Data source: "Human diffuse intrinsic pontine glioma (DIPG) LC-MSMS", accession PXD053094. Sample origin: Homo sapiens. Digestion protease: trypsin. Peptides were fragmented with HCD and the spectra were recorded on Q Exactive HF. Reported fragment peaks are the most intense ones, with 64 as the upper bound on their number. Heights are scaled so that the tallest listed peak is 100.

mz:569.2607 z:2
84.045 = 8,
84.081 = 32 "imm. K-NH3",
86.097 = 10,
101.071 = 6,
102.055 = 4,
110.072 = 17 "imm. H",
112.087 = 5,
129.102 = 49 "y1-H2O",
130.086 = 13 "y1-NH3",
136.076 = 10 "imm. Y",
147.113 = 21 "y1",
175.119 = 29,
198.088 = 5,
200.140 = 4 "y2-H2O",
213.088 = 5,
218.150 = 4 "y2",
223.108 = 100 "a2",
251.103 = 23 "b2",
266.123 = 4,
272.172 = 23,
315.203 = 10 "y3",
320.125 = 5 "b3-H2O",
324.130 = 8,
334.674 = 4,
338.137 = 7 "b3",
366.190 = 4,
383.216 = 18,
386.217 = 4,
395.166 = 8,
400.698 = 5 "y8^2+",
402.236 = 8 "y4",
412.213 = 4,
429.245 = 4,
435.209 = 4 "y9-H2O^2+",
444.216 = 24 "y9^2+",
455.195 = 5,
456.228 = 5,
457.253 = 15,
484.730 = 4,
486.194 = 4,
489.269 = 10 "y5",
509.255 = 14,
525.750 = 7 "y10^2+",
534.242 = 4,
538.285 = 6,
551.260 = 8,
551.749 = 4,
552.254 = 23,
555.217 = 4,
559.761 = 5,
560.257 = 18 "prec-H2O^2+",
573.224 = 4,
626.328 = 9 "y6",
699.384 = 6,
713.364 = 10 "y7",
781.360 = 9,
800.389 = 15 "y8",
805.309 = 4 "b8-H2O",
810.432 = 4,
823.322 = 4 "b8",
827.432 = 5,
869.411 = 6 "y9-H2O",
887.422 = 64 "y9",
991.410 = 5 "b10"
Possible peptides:
* SYSSSHSSPAK (confidence 99%)
Modifications: none; Formula: C47H72N14O19; Calculated monoisotopic mass: 1136.5098 Da; Precursor error: -2.6 ppm; Intensity explained: 63%; Backbone bonds with an ion: 10 of 10; Protein's organism: Homo sapiens